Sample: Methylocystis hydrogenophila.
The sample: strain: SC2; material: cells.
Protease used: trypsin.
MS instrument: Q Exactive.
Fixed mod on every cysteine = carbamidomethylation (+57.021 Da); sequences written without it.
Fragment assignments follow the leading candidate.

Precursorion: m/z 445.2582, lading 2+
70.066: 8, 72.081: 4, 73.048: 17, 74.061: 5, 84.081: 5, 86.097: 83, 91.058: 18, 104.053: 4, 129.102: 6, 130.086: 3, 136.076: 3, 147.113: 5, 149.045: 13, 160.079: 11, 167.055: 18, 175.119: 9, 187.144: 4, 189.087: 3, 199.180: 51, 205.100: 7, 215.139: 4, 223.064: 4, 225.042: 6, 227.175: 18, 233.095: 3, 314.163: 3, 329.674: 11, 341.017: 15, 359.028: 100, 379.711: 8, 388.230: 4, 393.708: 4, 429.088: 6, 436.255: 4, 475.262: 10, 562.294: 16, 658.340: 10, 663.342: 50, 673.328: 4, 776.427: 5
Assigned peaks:
175.12  y1 +R
388.23  y4 +AAA
475.26  y5 +S
562.29  y6 +S
663.34  y7 +T
776.43  y8 +L
227.18  b2 +LL
379.71  y8-H2O++
199.18  a2
436.26  precursor-H2O++
187.14  LT-CO internal
189.09  TS internal
215.14  LT internal
74.06  immonium T
86.10  immonium L/I
Proposed sequence: LLTSSAAAR
Match probability: 99%
Mods: none | Formula: C37H68N12O13 | Calculated mass: 888.5029 Da | Precursor mass error: -1.2 ppm | Matched intensity: 49% | Bond coverage: 6 of 8 | Order taken from the database: none